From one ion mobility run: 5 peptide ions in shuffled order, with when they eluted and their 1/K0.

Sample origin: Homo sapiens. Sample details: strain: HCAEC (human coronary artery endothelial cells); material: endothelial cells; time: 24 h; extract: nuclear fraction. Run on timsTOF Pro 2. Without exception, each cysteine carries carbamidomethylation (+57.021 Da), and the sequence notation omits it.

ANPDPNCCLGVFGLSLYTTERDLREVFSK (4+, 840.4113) RT 51.5 min; 1/K0 = 1.004
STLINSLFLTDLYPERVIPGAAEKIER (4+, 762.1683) RT 49.6 min; 1/K0 = 0.985
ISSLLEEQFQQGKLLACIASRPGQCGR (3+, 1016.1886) RT 41.5 min; 1/K0 = 1.207
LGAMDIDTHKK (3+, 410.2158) RT 10.0 min; 1/K0 = 0.701
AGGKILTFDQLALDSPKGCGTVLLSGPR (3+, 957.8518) RT 41.7 min; 1/K0 = 1.086